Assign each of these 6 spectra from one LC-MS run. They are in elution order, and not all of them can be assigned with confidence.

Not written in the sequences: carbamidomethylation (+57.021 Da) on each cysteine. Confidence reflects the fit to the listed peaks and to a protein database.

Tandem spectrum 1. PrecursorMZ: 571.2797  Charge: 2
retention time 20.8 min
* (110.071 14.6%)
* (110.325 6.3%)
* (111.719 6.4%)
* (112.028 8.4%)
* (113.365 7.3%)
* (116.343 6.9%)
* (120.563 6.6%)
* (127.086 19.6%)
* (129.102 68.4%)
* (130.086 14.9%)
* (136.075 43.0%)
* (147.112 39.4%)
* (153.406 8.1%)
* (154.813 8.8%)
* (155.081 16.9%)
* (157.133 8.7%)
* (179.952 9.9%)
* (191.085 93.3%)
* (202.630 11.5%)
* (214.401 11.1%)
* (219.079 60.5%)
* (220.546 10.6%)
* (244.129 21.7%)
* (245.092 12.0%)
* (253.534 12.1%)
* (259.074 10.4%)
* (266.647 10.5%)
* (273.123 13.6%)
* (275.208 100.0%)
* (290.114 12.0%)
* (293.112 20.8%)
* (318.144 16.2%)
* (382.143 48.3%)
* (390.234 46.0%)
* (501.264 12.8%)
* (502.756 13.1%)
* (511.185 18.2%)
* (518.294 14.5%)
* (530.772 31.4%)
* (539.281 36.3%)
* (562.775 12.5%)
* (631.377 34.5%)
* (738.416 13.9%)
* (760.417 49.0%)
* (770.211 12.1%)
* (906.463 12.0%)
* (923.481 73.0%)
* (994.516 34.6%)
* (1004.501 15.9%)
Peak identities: [(129.102, "y1-18"), (130.086, "y1-17"), (136.075, "Imm-Y"), (147.112, "y1"), (155.081, "b2-64"), (191.085, "a2"), (219.079, "b2"), (244.129, "N[Deamidated]K internal"), (275.208, "y2"), (293.112, "YE internal"), (318.144, "b3-64"), (382.143, "b3"), (390.234, "y3"), (501.264, "y4-17"), (511.185, "b4"), (518.294, "y4"), (539.281, "precursor-64^2+"), (631.377, "y5"), (760.417, "y6"), (906.463, "y7-17"), (923.481, "y7"), (994.516, "y8")]
Peptide candidates: {"M[Oxidation]AYEIQN[Deamidated]KK": 0.99}

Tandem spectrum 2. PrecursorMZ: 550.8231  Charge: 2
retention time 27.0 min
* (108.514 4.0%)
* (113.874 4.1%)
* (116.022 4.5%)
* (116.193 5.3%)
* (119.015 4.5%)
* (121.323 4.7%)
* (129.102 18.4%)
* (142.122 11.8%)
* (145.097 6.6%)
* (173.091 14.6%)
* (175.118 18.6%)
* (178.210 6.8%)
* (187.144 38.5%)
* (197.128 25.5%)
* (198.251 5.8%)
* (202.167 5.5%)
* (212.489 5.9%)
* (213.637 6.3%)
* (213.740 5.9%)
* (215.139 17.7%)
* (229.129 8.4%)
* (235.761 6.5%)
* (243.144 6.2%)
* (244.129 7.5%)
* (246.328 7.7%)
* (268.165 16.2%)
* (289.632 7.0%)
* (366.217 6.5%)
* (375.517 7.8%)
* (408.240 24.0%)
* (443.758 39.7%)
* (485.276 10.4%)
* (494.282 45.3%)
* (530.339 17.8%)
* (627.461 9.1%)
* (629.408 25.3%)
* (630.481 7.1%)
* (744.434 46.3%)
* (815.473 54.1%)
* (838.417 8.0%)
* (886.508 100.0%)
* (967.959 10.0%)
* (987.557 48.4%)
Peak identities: [(145.097, "TA-28 internal"), (173.091, "TA internal"), (175.118, "y1"), (187.144, "a2"), (197.128, "b2-18"), (215.139, "b2"), (243.144, "NK internal"), (244.129, "TAA internal"), (268.165, "b3-18"), (408.240, "y7^2+"), (443.758, "y8^2+"), (485.276, "y9-18^2+"), (494.282, "y9^2+"), (530.339, "y4"), (629.408, "y5"), (744.434, "y6"), (815.473, "y7"), (886.508, "y8"), (987.557, "y9")]
Peptide candidates: {"ITAADVNKLR": 0.99}

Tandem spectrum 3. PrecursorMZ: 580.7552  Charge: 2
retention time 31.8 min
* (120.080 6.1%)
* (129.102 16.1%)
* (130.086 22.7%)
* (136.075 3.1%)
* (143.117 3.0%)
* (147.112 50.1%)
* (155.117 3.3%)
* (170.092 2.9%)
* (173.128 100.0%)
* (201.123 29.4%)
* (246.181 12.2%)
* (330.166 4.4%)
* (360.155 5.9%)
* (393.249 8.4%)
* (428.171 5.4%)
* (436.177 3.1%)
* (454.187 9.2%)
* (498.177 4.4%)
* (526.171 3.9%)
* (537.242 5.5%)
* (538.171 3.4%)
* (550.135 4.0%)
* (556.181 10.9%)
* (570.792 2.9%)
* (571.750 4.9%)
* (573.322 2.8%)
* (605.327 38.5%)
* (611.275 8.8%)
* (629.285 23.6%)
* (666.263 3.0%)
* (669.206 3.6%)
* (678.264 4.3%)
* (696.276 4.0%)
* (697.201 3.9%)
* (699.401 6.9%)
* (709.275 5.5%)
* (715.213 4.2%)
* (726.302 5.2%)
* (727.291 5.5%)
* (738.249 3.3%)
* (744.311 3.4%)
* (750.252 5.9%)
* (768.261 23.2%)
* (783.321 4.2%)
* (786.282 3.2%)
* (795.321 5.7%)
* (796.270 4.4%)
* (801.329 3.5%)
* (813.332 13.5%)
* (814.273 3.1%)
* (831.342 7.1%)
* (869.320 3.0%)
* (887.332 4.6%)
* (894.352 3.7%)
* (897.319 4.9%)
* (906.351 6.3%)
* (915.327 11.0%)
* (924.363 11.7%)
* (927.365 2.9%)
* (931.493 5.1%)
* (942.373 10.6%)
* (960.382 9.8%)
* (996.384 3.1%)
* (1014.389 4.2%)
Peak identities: [(120.080, "Imm-F"), (129.102, "y1-18"), (130.086, "y1-17"), (147.112, "y1"), (173.128, "a2"), (201.123, "b2"), (246.181, "y2"), (330.166, "b3"), (360.155, "PDF internal"), (393.249, "y3"), (537.242, "y9^2+"), (538.171, "b5-18"), (556.181, "b5"), (571.750, "precursor-18^2+"), (605.327, "y5"), (726.302, "y6-18"), (727.291, "y6-17"), (744.311, "y6"), (750.252, "b7-18"), (768.261, "b7"), (813.332, "y7-18"), (831.342, "y7"), (887.332, "a8"), (897.319, "b8-18"), (915.327, "b8"), (942.373, "y8-18"), (960.382, "y8"), (996.384, "b9-18"), (1014.389, "b9")]
Peptide candidates: {"SLESDPDFVK + an aluminium ion in place of three protons (+23.958 Da) (site open)": 0.90}

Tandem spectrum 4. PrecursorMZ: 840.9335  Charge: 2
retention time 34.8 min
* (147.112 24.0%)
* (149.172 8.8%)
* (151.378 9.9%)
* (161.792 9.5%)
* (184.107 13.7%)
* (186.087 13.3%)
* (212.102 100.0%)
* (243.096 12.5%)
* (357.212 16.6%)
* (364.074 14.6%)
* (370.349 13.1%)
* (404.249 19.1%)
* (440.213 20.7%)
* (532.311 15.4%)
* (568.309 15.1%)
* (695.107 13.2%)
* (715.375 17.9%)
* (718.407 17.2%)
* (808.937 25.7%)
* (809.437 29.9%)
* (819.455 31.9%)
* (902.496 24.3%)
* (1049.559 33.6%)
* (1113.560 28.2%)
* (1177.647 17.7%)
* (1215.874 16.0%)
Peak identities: [(147.112, "y1"), (184.107, "a2"), (186.087, "QG internal"), (212.102, "b2"), (357.212, "LDK internal"), (404.249, "y4"), (440.213, "b4"), (532.311, "y5"), (568.309, "b5"), (715.375, "b6"), (718.407, "y7"), (808.937, "precursor-64^2+"), (809.437, "precursor-64^2+ iso1"), (819.455, "y8"), (902.496, "y9-64"), (1049.559, "y10-64"), (1113.560, "y10")]
Peptide candidates: {"[Delta:H(2)C(2)]-ANLDKFM[Oxidation]TSVQGSIK": 0.85, "anything else": 0.15}

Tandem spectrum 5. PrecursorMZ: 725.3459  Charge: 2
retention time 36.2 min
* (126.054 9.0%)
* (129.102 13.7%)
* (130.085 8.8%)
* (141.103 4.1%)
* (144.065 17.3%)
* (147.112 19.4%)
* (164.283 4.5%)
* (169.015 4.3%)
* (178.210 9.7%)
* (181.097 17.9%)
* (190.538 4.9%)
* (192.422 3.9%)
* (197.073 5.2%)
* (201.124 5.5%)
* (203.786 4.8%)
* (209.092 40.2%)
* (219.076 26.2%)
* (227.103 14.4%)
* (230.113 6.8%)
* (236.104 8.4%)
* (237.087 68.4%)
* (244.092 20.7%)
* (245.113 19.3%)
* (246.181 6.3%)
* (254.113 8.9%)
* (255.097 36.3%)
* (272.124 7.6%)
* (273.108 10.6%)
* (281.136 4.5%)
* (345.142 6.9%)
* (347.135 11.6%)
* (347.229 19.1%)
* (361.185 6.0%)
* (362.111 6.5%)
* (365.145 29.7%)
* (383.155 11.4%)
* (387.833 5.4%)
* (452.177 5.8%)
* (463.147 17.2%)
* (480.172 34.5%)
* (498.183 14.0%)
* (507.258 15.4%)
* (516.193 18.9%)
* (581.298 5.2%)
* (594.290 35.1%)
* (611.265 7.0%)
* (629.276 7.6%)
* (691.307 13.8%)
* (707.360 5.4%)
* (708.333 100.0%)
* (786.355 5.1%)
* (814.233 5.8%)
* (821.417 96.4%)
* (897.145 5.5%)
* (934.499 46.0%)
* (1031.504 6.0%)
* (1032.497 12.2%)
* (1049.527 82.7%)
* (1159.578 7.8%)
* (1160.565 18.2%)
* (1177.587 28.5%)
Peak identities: [(129.102, "y1-18"), (130.085, "y1-17"), (144.065, "a1"), (147.112, "y1"), (201.124, "TV internal"), (230.113, "TQ internal"), (244.092, "QD internal"), (245.113, "a2"), (246.181, "y2"), (255.097, "b2-18"), (273.108, "b2"), (345.142, "TQD internal"), (347.229, "y3"), (362.111, "NSC internal"), (383.155, "b3-18"), (498.183, "b4-18"), (507.258, "y4"), (516.193, "b4"), (594.290, "y5"), (611.265, "b5-18"), (629.276, "b5"), (691.307, "y6-17"), (708.333, "y6"), (821.417, "y7"), (934.499, "y8"), (1032.497, "y9-17"), (1049.527, "y9"), (1159.578, "y10-18"), (1160.565, "y10-17"), (1177.587, "y10")]
Peptide candidates: {"[Acetyl]-ETQDLLNSCTVK": 0.80, "anything else": 0.20}

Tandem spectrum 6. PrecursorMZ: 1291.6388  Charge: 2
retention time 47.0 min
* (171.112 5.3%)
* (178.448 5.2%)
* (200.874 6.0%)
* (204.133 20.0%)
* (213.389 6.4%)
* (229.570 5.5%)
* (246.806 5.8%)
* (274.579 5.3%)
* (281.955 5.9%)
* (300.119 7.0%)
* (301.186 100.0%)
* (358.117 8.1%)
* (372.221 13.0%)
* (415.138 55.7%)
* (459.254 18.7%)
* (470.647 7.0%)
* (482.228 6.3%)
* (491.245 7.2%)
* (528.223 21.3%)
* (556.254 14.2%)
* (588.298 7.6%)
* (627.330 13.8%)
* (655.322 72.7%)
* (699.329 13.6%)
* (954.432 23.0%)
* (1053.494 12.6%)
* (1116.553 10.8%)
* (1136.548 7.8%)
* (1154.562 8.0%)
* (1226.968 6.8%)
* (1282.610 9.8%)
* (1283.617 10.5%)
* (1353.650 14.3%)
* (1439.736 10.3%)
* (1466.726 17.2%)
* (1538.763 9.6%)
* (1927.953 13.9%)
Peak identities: nothing assigned
Peptide candidates: no confident match

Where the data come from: Species sampled: Flavobacterium johnsoniae UW101. Experimental condition: strain: UW101; extract: SDS-PAGE gel bands, trypsin digest. Protease: trypsin. Which instrument? Orbitrap Fusion Lumos.